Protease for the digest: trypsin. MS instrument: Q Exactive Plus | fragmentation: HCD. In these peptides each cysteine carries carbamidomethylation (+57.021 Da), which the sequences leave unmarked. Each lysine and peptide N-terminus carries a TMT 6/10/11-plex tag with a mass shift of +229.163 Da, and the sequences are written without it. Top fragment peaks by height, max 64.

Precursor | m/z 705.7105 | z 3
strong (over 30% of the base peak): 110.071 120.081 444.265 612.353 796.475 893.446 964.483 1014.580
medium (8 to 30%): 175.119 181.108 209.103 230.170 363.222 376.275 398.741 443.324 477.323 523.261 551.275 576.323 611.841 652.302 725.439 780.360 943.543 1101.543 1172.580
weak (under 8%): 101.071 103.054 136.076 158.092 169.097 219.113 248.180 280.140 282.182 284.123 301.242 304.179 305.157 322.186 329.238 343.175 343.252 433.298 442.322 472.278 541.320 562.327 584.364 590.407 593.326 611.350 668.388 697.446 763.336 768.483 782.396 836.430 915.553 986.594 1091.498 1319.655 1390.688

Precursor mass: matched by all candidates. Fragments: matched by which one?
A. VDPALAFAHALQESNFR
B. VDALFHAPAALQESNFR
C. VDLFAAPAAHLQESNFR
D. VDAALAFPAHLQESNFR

Best fit: A
Count the b and y ions that match: 24 for A, 13 for B, 16 for C and 14 for D.

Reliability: confident
Assigned peaks:
175.119	y1 +R
322.186	y2 +F
523.261	y4 +SN
652.302	y5 +E
780.360	y6 +Q
893.446	y7 +L
964.483	y8 +A
1101.543	y9 +H
551.275	y9++
1172.580	y10 +A
1319.655	y11 +F
1390.688	y12 +A
836.430	y15++ +PAL
329.238	b1 +V
444.265	b2 +D
541.320	b3 +P
612.353	b4 +A
725.439	b5 +L
796.475	b6 +A
943.543	b7 +F
1014.580	b8 +A
576.323	b9++ +H
611.841	b10++ +A
668.388	b11++ +L
158.092	y1-NH3
305.157	y2-NH3
763.336	y6-NH3
301.242	a1
584.364	a4
697.446	a5
768.483	a6
915.553	a7
169.097	int PA
181.108	int AH-CO
209.103	int AH
219.113	int AF
280.140	int AHA
282.182	int PAL
284.123	int DPA
101.071	immonium Q
110.071	immonium H
120.081	immonium F
230.170	tag ion